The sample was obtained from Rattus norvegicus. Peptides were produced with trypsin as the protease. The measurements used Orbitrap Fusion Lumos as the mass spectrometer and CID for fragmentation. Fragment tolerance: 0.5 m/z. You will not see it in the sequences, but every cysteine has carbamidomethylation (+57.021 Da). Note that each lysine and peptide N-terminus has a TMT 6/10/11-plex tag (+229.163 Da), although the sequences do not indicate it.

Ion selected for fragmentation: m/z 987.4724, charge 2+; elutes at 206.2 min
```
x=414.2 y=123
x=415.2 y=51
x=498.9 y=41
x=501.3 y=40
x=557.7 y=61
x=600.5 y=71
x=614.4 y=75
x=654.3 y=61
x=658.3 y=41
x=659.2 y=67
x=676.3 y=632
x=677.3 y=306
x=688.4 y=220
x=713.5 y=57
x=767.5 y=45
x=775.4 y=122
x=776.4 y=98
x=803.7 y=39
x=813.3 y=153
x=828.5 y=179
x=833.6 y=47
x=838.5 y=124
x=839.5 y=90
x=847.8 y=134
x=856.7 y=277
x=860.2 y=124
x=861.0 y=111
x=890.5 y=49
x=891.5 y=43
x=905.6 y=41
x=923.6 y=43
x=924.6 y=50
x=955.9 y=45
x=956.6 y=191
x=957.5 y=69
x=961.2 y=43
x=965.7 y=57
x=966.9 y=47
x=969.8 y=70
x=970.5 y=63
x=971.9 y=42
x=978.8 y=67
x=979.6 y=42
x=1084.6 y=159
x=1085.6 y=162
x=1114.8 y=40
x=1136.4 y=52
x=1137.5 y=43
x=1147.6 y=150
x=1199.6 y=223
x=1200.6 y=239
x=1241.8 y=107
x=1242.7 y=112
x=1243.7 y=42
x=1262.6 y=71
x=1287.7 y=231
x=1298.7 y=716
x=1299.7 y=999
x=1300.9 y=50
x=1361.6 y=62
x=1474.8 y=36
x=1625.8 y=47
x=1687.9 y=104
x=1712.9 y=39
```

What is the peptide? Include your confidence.
DHGDLAFVDVPNDSPF
Confidence: confident, 99%
Competing matches: none close

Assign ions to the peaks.
654.3: b4
658.3: y6-H2O
659.2: y6-NH3
676.3: y6
677.3: y6 iso1
767.5: b5
775.4: y7
838.5: b6
856.7: b14^2
890.5: y8
1084.6: b8
1136.4: y10
1137.5: y10 iso1
1199.6: b9
1298.7: b10
1474.8: y14-H2O

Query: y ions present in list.
y6, y7, y8 and y10.

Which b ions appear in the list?
b4, b5, b6, b8, b9, b10 and b14.